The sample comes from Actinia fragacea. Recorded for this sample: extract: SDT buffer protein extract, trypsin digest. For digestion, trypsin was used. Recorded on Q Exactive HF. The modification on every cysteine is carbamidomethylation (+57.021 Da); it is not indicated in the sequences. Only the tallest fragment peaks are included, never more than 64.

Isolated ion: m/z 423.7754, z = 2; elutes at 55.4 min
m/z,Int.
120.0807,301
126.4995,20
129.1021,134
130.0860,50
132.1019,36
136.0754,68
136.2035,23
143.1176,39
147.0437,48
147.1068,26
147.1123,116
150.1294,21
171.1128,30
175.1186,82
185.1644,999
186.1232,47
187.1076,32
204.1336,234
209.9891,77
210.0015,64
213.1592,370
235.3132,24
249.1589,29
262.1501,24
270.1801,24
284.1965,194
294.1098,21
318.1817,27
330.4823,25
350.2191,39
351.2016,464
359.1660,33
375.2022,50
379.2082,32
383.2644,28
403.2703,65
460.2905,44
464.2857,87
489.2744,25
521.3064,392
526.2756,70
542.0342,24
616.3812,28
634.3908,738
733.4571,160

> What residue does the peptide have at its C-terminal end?
K, lysine.

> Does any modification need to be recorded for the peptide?
Modifications to report: none.

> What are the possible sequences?
IVIGLFGK (prob. 99%)

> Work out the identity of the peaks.
147.1123: y(1) | 204.1336: y(2) | 351.2016: y(3) | 464.2857: y(4) | 521.3064: y(5) | 634.3908: y(6) | 733.4571: y(7) | 213.1592: b(2) | 383.2644: b(4) | 129.1021: y(1)-H2O | 130.0860: y(1)-NH3 | 186.1232: y(2)-H2O | 187.1076: y(2)-NH3 | 185.1644: a(2) | 143.1176: internal IG-CO | 171.1128: internal IG | 270.1801: internal VIG | 284.1965: internal IGL | 318.1817: internal GLF | 375.2022: internal GLFG | 120.0807: imm F

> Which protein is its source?
Peptidyl-prolyl cis-trans isomerase (LOC116286995, A0A6P8H1B5, Actinia tenebrosa), residues 66 to 73 (not unique: other genes encoding it, 1).

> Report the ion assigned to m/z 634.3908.
At m/z 634.3908: y(6), corresponding to the last 6 residues (IGLFGK), charge 1+.

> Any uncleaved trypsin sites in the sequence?
None present.